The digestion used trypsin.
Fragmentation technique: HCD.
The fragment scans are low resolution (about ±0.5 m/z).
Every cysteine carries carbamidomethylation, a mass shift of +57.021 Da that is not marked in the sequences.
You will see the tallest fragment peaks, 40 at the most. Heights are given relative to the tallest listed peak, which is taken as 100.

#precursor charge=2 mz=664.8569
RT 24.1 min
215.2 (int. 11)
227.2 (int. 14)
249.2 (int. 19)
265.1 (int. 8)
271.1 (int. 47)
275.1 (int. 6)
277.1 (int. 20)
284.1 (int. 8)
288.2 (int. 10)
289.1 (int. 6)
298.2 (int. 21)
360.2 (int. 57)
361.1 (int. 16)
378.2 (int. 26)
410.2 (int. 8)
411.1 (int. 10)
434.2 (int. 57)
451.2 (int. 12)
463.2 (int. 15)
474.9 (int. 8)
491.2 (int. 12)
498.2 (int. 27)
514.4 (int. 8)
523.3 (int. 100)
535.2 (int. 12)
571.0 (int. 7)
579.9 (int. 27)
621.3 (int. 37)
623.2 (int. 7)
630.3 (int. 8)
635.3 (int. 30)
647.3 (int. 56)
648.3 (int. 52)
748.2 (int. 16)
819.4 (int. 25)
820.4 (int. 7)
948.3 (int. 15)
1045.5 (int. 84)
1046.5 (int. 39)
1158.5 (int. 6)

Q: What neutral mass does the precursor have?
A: That works out to 1327.699 Da: (m/z − 1.00728) × 2.

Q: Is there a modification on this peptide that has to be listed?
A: None to report.

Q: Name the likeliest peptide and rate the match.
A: AVLPEALHHGER
ID confidence: 99%

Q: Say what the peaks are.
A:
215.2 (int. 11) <n/a>
227.2 (int. 14) <n/a>
249.2 (int. 19) <n/a>
265.1 (int. 8) <n/a>
271.1 (int. 47) <n/a>
275.1 (int. 6) <n/a>
277.1 (int. 20) <n/a>
284.1 (int. 8) <b3>
288.2 (int. 10) <n/a>
289.1 (int. 6) <n/a>
298.2 (int. 21) <n/a>
360.2 (int. 57) <n/a>
361.1 (int. 16) <y3>
378.2 (int. 26) <n/a>
410.2 (int. 8) <y7++>
411.1 (int. 10) <n/a>
434.2 (int. 57) <n/a>
451.2 (int. 12) <n/a>
463.2 (int. 15) <n/a>
474.9 (int. 8) <y8++>
491.2 (int. 12) <n/a>
498.2 (int. 27) <y4>
514.4 (int. 8) <y9-H2O++>
523.3 (int. 100) <y9++>
535.2 (int. 12) <n/a>
571.0 (int. 7) <y10-H2O++>
579.9 (int. 27) <y10++>
621.3 (int. 37) <n/a>
623.2 (int. 7) <n/a>
630.3 (int. 8) <n/a>
635.3 (int. 30) <y5>
647.3 (int. 56) <n/a>
648.3 (int. 52) <n/a>
748.2 (int. 16) <y6>
819.4 (int. 25) <y7>
820.4 (int. 7) <y7 13C>
948.3 (int. 15) <y8>
1045.5 (int. 84) <y9>
1046.5 (int. 39) <y9 13C>
1158.5 (int. 6) <y10>

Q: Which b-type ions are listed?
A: b3.

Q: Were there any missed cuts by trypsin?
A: Missed cleavages: none.